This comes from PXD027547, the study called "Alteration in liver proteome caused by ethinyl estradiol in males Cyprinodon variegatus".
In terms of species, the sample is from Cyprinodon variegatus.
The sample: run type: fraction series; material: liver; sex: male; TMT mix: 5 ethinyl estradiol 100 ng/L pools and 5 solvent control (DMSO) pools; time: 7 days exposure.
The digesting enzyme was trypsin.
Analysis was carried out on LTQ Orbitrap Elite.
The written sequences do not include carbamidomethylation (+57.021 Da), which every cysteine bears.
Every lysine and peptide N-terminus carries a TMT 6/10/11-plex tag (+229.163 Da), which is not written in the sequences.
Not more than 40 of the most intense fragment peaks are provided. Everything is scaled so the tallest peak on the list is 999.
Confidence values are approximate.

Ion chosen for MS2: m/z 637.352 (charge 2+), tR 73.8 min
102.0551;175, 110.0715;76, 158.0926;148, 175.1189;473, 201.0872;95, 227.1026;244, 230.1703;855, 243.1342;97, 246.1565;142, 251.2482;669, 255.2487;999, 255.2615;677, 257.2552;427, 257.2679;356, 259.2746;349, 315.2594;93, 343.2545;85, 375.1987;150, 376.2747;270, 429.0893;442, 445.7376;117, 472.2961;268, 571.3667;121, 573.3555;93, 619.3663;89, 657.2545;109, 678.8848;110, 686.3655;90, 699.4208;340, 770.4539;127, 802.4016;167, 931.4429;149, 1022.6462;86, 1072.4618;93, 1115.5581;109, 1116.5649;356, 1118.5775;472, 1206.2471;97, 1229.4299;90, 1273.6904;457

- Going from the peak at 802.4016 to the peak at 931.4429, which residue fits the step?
  Subtraction gives 129.0413, which matches the residue mass of glutamate (E) (129.0426).

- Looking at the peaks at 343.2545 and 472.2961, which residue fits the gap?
  The gap amounts to 129.0416; the matching residue is glutamate (E) at residue mass 129.0426.

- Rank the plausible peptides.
  LEVQAEAER (secure)

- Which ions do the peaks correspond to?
  230.1703  tag ion
175.1189  y1
1273.6904  precursor
699.4208  b4
472.2961  b2
102.0551  E immonium
802.4016  y7
375.1987  y3
931.4429  y8
158.0926  y1-NH3
770.4539  b5
571.3667  b3
315.2594  a1
343.2545  b1

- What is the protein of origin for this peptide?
  Pinin (A0A3Q2CB64), residues 181 to 189.

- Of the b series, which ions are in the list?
  b1, b2, b3, b4 and b5.